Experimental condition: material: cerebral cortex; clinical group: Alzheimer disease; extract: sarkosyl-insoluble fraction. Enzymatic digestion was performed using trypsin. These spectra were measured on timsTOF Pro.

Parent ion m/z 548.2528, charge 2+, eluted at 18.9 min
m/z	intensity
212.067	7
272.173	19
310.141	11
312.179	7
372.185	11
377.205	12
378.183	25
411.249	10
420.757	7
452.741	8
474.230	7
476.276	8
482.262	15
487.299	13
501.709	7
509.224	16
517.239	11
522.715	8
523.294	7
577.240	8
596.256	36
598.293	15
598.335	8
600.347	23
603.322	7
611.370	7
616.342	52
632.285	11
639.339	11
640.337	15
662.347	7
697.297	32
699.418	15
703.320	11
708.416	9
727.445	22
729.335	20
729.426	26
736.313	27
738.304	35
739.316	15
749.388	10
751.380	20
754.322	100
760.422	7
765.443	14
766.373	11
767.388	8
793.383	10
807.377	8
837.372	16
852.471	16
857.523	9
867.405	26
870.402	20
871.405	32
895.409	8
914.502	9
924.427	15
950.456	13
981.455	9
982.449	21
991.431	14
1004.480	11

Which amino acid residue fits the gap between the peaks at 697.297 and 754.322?
The residue matching the gap of 57.025 is glycine (G), residue mass 57.021.

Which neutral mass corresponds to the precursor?
It is 1094.491 Da, since (m/z − 1.00728) × 2 gives that value.

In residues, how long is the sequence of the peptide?
Residue count: 11.

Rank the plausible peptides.
NGGLGTSMGC[Propionamide]K
P(correct): 99%

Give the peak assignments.
- 212.067: b3-NH3
- 378.183: y3
- 509.224: y4
- 596.256: y5
- 697.297: y6
- 736.313: y7-H2O
- 754.322: y7
- 867.405: y8
- 924.427: y9
- 981.455: y10

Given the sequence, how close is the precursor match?
From the calculated m/z, 548.2497, an error of +5.6 ppm follows.